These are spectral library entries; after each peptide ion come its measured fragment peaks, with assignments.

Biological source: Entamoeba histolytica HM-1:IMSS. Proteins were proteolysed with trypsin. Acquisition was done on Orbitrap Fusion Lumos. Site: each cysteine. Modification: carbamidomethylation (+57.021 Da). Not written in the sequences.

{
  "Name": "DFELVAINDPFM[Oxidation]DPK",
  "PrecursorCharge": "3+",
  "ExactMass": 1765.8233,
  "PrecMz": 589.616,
  "peaks": [[235.108,100,"a2"],[244.166,80,"y2"],[750.349,69,"y6"],[392.144,49,"b3"],[263.103,47,"b2"],[507.190,45,"int(DPFM[Oxidation])"],[686.351,31,"y6-CH4SO"],[505.230,26,"b4"],[243.134,22,"int(EL)"],[157.133,21,"int(AI-CO)"],[604.298,18,"b5"],[215.139,18,"int(EL-CO)"],[653.296,15,"y5"],[865.375,14,"y7"],[443.192,13],[979.423,13,"y8"],[915.417,12,"y8-CH4SO"],[675.336,12,"b6"],[230.078,11,"int(ND)"],[244.213,11],[201.124,10],[213.160,9,"int(LV)"],[342.203,9,"int(ELV)"],[226.155,9,"y2-H2O"],[175.087,9],[185.129,9,"int(AI)"],[284.197,9,"int(LVA)"],[576.268,8],[324.192,8,"int(ELV-H2O)"],[197.129,8],[277.118,7,"int(FE)"],[343.162,7,"int(IND)"],[159.092,7],[402.248,7],[185.164,7,"int(LV-CO)"],[227.103,7],[245.129,7,"int(PF)"],[413.239,6,"int(ELVA)"],[202.082,6,"int(ND-CO)"],[171.113,6,"int(VA)"],[359.193,6,"y3"],[300.203,6],[801.374,6,"y7-CH4SO"],[375.679,6,"y6++"],[1163.532,6,"y10"],[390.204,6,"int(FEL)"],[414.200,6,"int(AIND)"],[450.913,5],[1028.510,5,"y9-CH4SO"],[597.437,5],[752.344,5],[395.229,5],[463.183,5],[184.072,5],[261.157,5],[258.161,5],[263.070,5,"int(M[Oxidation]D)"],[199.181,5],[622.217,5],[661.433,5],[217.134,4,"int(PF-CO)"],[715.448,4],[1092.495,4,"y9"],[736.257,4],[917.434,4],[190.087,4],[260.197,4],[181.083,4],[647.336,4,"a6"],[327.172,4],[634.318,4],[1629.429,3],[459.222,3],[782.460,3],[630.314,3],[1082.507,3],[212.066,3],[240.135,3],[175.917,3],[447.239,3],[352.146,3],[341.159,3],[299.170,3,"int(AIN)"],[158.093,3],[179.028,3],[407.999,3],[649.355,3],[172.523,3],[445.901,3],[355.074,3],[1142.328,3],[267.121,3],[722.989,3],[245.094,3,"b2-H2O"],[211.095,3],[398.864,3],[228.134,3,"int(IN)"],[272.173,3],[175.120,3],[217.098,3]]
}
Conf.: 99%